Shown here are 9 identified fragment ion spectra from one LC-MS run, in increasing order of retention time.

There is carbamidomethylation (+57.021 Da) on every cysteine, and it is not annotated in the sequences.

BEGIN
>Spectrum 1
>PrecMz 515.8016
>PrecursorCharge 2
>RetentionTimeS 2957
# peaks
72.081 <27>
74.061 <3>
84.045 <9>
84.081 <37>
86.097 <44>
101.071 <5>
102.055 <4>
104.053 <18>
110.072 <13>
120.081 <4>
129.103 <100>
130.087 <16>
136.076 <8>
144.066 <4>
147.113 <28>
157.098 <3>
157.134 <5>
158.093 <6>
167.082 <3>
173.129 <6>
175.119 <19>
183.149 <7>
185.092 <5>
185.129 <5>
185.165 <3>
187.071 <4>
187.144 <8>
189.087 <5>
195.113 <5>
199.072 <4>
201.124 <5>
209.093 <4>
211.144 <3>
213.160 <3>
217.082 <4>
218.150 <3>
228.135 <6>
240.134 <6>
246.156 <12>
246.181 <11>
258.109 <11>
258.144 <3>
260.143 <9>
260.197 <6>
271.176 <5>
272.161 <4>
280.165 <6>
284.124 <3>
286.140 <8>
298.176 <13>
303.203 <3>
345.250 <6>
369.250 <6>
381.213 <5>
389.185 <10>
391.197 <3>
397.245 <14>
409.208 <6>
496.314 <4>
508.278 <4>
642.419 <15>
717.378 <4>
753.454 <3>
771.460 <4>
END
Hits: {"MKEPSIVVK": "99%"}
Precursor error: -0.6 ppm
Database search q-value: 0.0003
From protein: UvrABC system protein A (uvrA, P63382)
Residues whose order the peaks leave open: M1-K2, P4-I6
What each peak is: 147.113 (y(1)), 246.181 (y(2)), 345.250 (y(3)), 642.419 (y(6)), 771.460 (y(7)), 260.143 (b(2)), 389.185 (b(3)), 129.103 (y(1)-H2O), 130.087 (y(1)-NH3), 753.454 (y(7)-H2O), 280.165 (int(PSI-H2O)), 298.176 (int(PSI)), 397.245 (int(PSIV)), 496.314 (int(PSIVV)), 72.081 (V immonium), 84.045 (E-H2O immonium), 84.081 (K-NH3 immonium), 86.097 (L/I immonium), 102.055 (E immonium), 104.053 (M immonium)

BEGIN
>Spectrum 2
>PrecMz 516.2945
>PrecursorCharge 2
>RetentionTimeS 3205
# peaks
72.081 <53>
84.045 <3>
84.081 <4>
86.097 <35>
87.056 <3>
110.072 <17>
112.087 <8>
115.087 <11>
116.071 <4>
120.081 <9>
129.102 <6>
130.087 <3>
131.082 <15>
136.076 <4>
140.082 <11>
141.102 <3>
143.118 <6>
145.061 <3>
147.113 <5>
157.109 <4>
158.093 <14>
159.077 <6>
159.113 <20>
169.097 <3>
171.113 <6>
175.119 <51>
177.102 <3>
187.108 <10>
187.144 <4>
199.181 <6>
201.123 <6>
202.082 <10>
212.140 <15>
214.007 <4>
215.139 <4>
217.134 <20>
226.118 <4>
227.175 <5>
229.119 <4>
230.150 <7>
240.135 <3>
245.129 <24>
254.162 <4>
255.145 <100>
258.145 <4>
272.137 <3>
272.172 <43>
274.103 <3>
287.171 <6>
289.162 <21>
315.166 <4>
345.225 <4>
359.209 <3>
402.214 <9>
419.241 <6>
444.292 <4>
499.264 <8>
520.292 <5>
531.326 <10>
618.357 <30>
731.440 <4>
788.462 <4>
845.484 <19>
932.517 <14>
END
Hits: {"VSGGLSSVAVR": "99%"}
Precursor error: -2.6 ppm
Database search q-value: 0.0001
Residues whose order the peaks leave open: A9-V10
What each peak is: 175.119 (y(1)), 345.225 (y(3)), 444.292 (y(4)), 531.326 (y(5)), 618.357 (y(6)), 731.440 (y(7)), 788.462 (y(8)), 845.484 (y(9)), 932.517 (y(10)), 187.108 (b(2)), 157.109 (y(1)-H2O), 158.093 (y(1)-NH3), 169.097 (b(2)-H2O), 226.118 (b(3)-H2O), 159.113 (a(2)), 202.082 (int(SGG)), 240.135 (int(GLS-H2O)), 258.145 (int(GLS)), 315.166 (int(SGGL)), 72.081 (V immonium), 86.097 (L/I immonium), 112.087 (R-NH3 immonium)

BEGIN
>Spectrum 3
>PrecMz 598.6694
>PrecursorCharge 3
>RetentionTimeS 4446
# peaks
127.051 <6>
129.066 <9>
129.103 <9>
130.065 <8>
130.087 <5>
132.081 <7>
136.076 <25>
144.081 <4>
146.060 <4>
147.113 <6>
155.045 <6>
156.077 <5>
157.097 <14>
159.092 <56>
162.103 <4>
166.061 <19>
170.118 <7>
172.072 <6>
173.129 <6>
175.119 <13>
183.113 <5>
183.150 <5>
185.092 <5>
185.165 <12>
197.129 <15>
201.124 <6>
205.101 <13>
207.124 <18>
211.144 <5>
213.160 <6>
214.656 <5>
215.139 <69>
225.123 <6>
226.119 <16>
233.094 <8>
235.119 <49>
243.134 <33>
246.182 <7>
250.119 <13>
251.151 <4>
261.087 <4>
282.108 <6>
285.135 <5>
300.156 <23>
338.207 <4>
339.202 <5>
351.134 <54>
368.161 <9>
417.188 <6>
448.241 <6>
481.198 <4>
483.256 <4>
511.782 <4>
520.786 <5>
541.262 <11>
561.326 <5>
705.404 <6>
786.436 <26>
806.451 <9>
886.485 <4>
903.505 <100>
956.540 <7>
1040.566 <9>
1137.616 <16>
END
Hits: {"EIIVTTPHPTAAFVAAR": "90%"}
Precursor error: +1.6 ppm
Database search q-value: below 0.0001
Residues whose order the peaks leave open: E1-I2, I3-T6, A11-A16
What each peak is: 175.119 (y(1)), 705.404 (y(7)), 806.451 (y(8)), 903.505 (y(9)), 1040.566 (y(10)), 520.786 (y(10)++), 1137.616 (y(11)), 243.134 (b(2)), 886.485 (y(9)-NH3), 511.782 (y(10)-H2O++), 225.123 (b(2)-H2O), 338.207 (b(3)-H2O), 215.139 (a(2)), 300.156 (int(TTP))

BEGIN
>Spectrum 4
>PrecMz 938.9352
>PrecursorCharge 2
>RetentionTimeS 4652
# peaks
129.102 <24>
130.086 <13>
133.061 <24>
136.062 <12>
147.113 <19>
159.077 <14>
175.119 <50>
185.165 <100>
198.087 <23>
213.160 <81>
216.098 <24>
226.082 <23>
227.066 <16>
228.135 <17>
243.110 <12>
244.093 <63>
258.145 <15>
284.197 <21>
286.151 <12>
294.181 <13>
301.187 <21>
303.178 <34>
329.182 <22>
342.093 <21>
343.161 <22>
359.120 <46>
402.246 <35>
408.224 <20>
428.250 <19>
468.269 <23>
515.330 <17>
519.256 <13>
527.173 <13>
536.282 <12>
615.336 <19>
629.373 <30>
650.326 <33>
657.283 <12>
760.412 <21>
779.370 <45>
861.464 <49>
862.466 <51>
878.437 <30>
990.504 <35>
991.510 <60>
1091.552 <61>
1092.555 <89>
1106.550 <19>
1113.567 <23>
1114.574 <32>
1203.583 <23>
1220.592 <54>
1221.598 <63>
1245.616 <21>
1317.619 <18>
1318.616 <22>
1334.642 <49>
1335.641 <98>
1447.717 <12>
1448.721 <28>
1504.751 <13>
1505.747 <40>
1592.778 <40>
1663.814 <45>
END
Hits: {"DQDANLNDLVENQNFK": "99%"}
Precursor error: -2.1 ppm
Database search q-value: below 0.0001
From protein: Exonuclease (G0Y27_13320, A0A6G4Q5R3)
Residues whose order the peaks leave open: D1-Q2, N5-L6, D8-L9
What each peak is: 147.113 (y(1)), 294.181 (y(2)), 408.224 (y(3)), 536.282 (y(4)), 650.326 (y(5)), 779.370 (y(6)), 878.437 (y(7)), 1106.550 (y(9)), 1220.592 (y(10)), 1447.717 (y(12)), 244.093 (b(2)), 359.120 (b(3)), 657.283 (b(6)), 129.102 (y(1)-H2O), 130.086 (y(1)-NH3), 519.256 (y(4)-NH3), 226.082 (b(2)-H2O), 227.066 (b(2)-NH3), 342.093 (b(3)-NH3), 527.173 (b(5)-NH3), 216.098 (a(2)), 343.161 (int(LND)), 1221.598 (y(10) isotope)

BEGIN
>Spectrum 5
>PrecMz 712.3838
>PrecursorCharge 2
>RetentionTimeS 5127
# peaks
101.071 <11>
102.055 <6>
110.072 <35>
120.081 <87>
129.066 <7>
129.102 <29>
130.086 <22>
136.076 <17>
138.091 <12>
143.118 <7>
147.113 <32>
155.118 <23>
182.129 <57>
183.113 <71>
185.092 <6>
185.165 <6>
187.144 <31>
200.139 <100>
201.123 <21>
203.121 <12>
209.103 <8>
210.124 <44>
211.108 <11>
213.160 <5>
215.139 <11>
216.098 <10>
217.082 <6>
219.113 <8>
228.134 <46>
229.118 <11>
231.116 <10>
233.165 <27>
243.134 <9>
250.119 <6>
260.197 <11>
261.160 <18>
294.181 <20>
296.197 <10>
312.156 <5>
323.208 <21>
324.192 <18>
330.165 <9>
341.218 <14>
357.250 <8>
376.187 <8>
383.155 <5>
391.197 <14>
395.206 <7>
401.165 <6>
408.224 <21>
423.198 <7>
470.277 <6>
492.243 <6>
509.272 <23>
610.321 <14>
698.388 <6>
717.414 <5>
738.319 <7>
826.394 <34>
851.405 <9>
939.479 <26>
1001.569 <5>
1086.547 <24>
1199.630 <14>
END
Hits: {"VDAHWELIEAIK": "90%"}
Precursor error: +1.6 ppm
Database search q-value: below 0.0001
From protein: Probable tRNA-dihydrouridine synthase (dus, P67716)
Residues whose order the peaks leave open: V1-H4, W5-E6, I8-A10
What each peak is: 147.113 (y(1)), 260.197 (y(2)), 1001.569 (y(8)), 423.198 (b(4)), 738.319 (b(6)), 851.405 (b(7)), 129.102 (y(1)-H2O), 130.086 (y(1)-NH3), 395.206 (a(4)), 102.055 (E immonium), 110.072 (H immonium)

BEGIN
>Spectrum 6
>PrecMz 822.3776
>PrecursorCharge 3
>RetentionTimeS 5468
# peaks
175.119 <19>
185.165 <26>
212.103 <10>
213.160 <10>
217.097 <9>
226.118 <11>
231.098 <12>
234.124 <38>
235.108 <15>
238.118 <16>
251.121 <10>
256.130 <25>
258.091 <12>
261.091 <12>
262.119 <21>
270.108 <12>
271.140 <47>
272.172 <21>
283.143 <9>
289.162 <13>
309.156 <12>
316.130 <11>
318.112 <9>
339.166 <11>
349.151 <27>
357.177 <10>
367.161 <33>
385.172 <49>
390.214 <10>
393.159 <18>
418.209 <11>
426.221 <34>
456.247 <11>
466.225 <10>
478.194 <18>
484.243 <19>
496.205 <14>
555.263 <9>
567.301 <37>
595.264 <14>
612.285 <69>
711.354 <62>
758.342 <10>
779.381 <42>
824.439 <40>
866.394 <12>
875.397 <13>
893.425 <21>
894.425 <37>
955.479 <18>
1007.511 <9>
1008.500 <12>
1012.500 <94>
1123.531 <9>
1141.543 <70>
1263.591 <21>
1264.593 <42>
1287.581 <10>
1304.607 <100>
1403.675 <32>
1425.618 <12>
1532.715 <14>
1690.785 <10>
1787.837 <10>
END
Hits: {"GVNFMEPGTEVYEGMIVGEHNR": "99%"}
Precursor error: -1.7 ppm
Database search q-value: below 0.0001
Residues whose order the peaks leave open: G1-N3, M5-E6, G8-T9
What each peak is: 175.119 (y(1)), 289.162 (y(2)), 426.221 (y(3)), 555.263 (y(4)), 612.285 (y(5)), 711.354 (y(6)), 824.439 (y(7)), 955.479 (y(8)), 1012.500 (y(9)), 1141.543 (y(10)), 1304.607 (y(11)), 1403.675 (y(12)), 1532.715 (y(13)), 1690.785 (y(15)), 1787.837 (y(16)), 894.425 (y(16)++), 271.140 (b(3)), 418.209 (b(4)), 595.264 (y(5)-NH3), 1123.531 (y(10)-H2O), 1287.581 (y(11)-NH3), 758.342 (y(13)-NH3++), 390.214 (a(4)), 185.165 (int(IV-CO)), 213.160 (int(IV)), 231.098 (int(TE)), 234.124 (int(NF-CO)), 238.118 (int(PGT-H2O)), 256.130 (int(PGT)), 261.091 (int(ME)), 262.119 (int(NF)), 318.112 (int(EGM)), 385.172 (int(EPGT)), 393.159 (int(NFM)), 484.243 (int(PGTEV))

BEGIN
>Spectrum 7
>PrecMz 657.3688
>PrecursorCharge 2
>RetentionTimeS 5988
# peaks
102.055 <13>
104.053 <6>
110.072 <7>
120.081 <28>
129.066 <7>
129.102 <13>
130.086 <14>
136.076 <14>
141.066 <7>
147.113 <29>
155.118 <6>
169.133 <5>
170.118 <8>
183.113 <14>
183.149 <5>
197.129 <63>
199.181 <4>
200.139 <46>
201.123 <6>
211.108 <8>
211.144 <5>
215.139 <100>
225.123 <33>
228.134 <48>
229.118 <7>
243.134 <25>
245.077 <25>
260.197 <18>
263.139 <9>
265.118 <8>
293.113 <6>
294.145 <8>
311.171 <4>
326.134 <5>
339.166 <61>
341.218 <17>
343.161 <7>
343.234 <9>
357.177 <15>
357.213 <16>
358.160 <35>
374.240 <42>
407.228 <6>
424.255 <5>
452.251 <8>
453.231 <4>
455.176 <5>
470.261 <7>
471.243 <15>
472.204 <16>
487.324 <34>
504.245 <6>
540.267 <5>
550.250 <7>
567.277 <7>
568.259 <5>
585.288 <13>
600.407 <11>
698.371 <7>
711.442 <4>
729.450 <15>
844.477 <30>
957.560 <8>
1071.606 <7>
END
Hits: {"ELNLDEIINIK": "99%"}
Precursor error: -0.6 ppm
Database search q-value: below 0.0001
Residues whose order the peaks leave open: E1-L2
What each peak is: 147.113 (y(1)), 260.197 (y(2)), 374.240 (y(3)), 487.324 (y(4)), 600.407 (y(5)), 729.450 (y(6)), 844.477 (y(7)), 957.560 (y(8)), 1071.606 (y(9)), 243.134 (b(2)), 357.177 (b(3)), 470.261 (b(4)), 585.288 (b(5)), 129.102 (y(1)-H2O), 130.086 (y(1)-NH3), 357.213 (y(3)-NH3), 711.442 (y(6)-H2O), 225.123 (b(2)-H2O), 339.166 (b(3)-H2O), 452.251 (b(4)-H2O), 453.231 (b(4)-NH3), 567.277 (b(5)-H2O), 568.259 (b(5)-NH3), 102.055 (a(1)), 215.139 (a(2)), 200.139 (int(LN-CO)), 201.123 (int(LD-CO)), 228.134 (int(LN)), 229.118 (int(LD)), 245.077 (int(DE)), 341.218 (int(LNL)), 343.161 (int(NLD)), 358.160 (int(LDE)), 471.243 (int(LDEI)), 472.204 (int(NLDE))

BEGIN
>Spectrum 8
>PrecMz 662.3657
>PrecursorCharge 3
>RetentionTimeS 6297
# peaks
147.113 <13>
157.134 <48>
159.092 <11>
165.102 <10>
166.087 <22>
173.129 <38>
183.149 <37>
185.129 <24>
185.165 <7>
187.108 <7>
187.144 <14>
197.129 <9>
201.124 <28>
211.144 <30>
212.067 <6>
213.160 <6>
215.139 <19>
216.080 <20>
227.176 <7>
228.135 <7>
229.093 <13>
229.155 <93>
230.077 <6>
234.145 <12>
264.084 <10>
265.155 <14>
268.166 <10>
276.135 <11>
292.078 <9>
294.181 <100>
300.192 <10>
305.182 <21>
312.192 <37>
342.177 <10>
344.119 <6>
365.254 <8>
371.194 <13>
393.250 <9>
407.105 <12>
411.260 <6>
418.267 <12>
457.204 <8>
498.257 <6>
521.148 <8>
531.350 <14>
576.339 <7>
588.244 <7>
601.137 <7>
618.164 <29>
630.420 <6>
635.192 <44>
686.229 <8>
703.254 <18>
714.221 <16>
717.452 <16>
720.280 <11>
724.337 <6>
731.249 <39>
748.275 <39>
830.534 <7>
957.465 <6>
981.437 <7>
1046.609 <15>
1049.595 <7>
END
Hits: {"AIADINNQVSELSVLIASK": "99%"}
Precursor error: -4.4 ppm
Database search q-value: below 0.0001
From protein: ATP synthase subunit b (atpF, Q99SF1)
Residues whose order the peaks leave open: A1-I2, A3-D4, I5-V9, S10-E11
What each peak is: 147.113 (y(1)), 234.145 (y(2)), 305.182 (y(3)), 418.267 (y(4)), 531.350 (y(5)), 630.420 (y(6)), 717.452 (y(7)), 830.534 (y(8)), 1046.609 (y(10)), 185.129 (b(2)), 371.194 (b(4)), 201.124 (y(4)-NH3++), 157.134 (a(2)), 300.192 (int(LSV)), 342.177 (int(INN)), 457.204 (int(DINN))

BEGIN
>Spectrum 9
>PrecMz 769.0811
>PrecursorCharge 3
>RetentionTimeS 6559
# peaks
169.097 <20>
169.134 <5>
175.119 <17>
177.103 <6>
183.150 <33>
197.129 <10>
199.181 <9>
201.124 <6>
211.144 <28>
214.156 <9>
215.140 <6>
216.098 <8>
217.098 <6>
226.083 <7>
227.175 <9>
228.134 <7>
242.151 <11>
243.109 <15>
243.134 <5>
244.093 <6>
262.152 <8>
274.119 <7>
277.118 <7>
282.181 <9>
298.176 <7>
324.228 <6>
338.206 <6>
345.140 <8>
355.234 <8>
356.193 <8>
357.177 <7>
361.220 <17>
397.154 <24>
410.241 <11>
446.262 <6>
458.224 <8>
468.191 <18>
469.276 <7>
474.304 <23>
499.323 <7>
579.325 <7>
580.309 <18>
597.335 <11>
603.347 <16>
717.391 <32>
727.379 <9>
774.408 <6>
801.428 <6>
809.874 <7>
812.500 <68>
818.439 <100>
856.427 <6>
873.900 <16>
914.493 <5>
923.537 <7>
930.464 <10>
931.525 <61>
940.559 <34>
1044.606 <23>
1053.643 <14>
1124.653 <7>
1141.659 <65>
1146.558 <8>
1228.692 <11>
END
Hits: {"QLLNQFEGFSPLITNEIVSR": "99%"}
Precursor error: +4.4 ppm
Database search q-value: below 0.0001
Residues whose order the peaks leave open: Q1-L2, F6-G8
What each peak is: 175.119 (y(1)), 262.152 (y(2)), 361.220 (y(3)), 474.304 (y(4)), 603.347 (y(5)), 717.391 (y(6)), 818.439 (y(7)), 931.525 (y(8)), 1044.606 (y(9)), 1141.659 (y(10)), 1228.692 (y(11)), 242.151 (b(2)), 355.234 (b(3)), 469.276 (b(4)), 597.335 (b(5)), 930.464 (b(8)), 914.493 (y(8)-NH3), 338.206 (b(3)-NH3), 579.325 (b(5)-H2O), 580.309 (b(5)-NH3), 727.379 (b(6)-NH3), 856.427 (b(7)-NH3), 1146.558 (b(10)-H2O), 214.156 (a(2)), 183.150 (int(PL-CO)), 197.129 (int(IT-H2O)), 199.181 (int(LL-CO)), 211.144 (int(PL)), 215.140 (int(IT)), 216.098 (int(TN)), 226.083 (int(NE-H2O)), 227.175 (int(LL)), 228.134 (int(LN)), 243.109 (int(NQ)), 243.134 (int(EI)), 244.093 (int(NE)), 277.118 (int(FE)), 298.176 (int(SPL)), 324.228 (int(PLI)), 345.140 (int(TNE)), 356.193 (int(LNQ)), 357.177 (int(NEI)), 458.224 (int(ITNE))

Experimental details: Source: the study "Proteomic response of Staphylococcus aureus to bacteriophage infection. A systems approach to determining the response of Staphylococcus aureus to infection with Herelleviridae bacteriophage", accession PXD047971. The sample originates from Staphylococcus aureus. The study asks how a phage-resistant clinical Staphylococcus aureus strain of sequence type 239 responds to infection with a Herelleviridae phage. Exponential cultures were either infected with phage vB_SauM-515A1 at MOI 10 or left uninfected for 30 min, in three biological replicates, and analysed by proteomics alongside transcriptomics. The sample: strain: SA191REV (sequence type 239); material: cells; medium: LB. Digestion of the proteins employed trypsin. Acquisition was done on Q Exactive HF.